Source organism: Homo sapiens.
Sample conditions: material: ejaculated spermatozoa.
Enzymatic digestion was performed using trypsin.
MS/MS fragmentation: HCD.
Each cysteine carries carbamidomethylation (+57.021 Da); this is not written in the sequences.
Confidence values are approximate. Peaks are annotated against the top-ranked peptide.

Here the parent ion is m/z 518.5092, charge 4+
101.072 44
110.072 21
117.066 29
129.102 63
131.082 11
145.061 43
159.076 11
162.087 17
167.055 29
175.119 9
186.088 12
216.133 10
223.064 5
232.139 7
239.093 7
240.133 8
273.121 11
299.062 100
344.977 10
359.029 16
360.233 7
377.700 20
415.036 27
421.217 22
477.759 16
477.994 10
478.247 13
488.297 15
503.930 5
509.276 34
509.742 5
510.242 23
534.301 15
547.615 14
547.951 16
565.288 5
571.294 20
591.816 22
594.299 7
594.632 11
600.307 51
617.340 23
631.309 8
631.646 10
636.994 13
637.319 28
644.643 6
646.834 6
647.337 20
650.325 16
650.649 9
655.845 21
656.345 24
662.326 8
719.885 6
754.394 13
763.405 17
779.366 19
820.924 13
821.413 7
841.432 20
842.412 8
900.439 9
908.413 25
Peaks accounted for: 600.307 is y16+++; 101.072 is Imm-Q; 145.061 is b2; 509.276 is y13+++; 117.066 is a2; 656.345 is y11++ M+1; 617.340 is y5; 591.816 is y10++; 421.217 is y7++; 110.072 is Imm-H; 655.845 is y11++; 647.337 is y11-NH3++; 841.432 is y7; 571.294 is y15+++; 377.700 is y6++; 763.405 is y13++; 650.325 is b13-H2O++; 547.951 is y14+++ M+1; 477.759 is y8++; 534.301 is y9++; 488.297 is y4; 547.615 is y14+++; 820.924 is y14++; 754.394 is y6; 186.088 is int(GQ); 131.082 is int(SA-CO); 273.121 is b3; 159.076 is int(SA); 216.133 is int(SK); 175.119 is y1; 232.139 is y2; 360.233 is y3; 719.885 is y12++; 646.834 is y11-H2O++
Putative peptide: SGQSADSKQDLLSHEQKGR (0.99)
Monoisotopic mass: 2070.0090 Da; Intensity explained: 56%; Protein match: Semenogelin-2 (SEMG2, Q02383); Protein positions: 527-545; Taxon: Homo sapiens; Precursor neutral mass: 2070.008 Da; Order not fixed by the main ion series: S1-G2